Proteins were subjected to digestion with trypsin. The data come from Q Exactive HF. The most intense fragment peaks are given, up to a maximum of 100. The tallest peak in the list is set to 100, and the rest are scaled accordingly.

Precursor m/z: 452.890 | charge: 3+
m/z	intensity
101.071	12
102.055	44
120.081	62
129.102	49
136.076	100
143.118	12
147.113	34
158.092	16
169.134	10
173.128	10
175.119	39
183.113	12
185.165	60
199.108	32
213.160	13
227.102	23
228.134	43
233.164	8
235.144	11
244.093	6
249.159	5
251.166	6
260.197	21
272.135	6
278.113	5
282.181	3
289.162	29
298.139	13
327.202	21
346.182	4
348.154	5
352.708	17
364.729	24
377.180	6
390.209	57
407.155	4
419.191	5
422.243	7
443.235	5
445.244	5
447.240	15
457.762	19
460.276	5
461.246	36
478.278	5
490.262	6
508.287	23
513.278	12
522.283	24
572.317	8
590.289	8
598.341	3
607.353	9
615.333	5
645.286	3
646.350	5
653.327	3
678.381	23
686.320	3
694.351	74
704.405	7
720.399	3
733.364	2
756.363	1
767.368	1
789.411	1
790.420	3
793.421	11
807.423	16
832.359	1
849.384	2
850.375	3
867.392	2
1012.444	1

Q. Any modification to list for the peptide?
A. No modification to report.

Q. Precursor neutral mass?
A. 1355.648 Da, calculated as (m/z − 1.00728) × 3.

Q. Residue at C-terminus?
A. R = arginine.

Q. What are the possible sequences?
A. INVYYNEATGGR
Certainty: 0.99

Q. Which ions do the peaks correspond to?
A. 102.055 = E immonium, 136.076 = Y immonium, 158.092 = y1-NH3, 175.119 = y1, 228.134 = b2, 272.135 = y3-NH3, 289.162 = y3, 327.202 = b3, 377.180 = y10^3, 390.209 = y4, 407.155 = int YNE, 443.235 = y5-H2O, 461.246 = y5, 490.262 = b4, 590.289 = y6, 653.327 = b5, 686.320 = y7-H2O, 767.368 = b6, 849.384 = y8-H2O, 850.375 = y8-NH3, 867.392 = y8, 1012.444 = y9-H2O